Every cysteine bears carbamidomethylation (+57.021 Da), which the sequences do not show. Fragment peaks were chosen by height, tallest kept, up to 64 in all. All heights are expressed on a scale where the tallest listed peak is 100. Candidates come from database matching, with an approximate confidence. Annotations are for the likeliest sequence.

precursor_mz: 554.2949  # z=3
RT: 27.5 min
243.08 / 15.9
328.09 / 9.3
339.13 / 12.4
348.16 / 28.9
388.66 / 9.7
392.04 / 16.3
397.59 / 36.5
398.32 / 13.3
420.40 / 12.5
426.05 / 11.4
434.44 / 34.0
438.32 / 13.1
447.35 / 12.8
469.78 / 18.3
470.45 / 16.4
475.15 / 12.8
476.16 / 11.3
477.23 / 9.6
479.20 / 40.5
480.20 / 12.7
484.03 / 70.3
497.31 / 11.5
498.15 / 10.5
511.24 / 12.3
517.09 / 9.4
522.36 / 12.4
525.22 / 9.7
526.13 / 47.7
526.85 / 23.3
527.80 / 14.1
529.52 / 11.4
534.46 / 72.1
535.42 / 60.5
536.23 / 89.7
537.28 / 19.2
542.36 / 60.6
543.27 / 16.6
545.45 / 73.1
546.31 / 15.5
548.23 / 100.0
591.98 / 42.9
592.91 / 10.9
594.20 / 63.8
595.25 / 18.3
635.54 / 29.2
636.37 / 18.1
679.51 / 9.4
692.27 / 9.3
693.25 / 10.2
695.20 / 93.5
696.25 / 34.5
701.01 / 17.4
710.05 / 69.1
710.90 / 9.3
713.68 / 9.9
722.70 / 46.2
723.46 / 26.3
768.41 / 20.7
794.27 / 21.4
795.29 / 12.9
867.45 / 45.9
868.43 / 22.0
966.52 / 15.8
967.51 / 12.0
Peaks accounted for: prec-18^3 = 548.23 | y6 = 695.20 | b10^2 = 534.46 | b9^2 = 484.03 | y13^2 = 710.05 | y5 = 594.20 | b5 = 542.36 | b8 = 867.45 | b11^2 = 591.98 | y4 = 479.20 | y7^2 = 397.59 | y6 iso1 = 696.25 | b8^2 = 434.44 | b12^2 = 635.54 | y6^2 = 348.16 | b8 iso1 = 868.43 | y7 = 794.27 | b7 = 768.41 | y5 iso1 = 595.25 | b5 iso1 = 543.27 | y3 = 392.04 | b2 = 243.08 | b9 = 966.52 | y7 iso1 = 795.29 | y8^2 = 447.35 | y4 iso1 = 480.20 | b3-18 = 339.13 | b9 iso1 = 967.51 | b5-17 or b10-18^2 = 525.22
Best match: IENGKLIVVTDSCGR
Estimated probability: 99%
Also possible: none in contention
Formula: C69H121N21O24S; Mass error: +0.9 ppm; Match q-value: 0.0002; Order taken from the database: I1-E2, N3-K5, C13-R15

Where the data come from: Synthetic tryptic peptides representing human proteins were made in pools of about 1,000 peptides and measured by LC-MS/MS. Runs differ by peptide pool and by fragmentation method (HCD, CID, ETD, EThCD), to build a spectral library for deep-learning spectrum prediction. Instrument: Orbitrap Fusion ETD (fragmentation by CID). Expect fragment mass errors of up to 0.5 m/z. Sample: chemically synthesised peptides.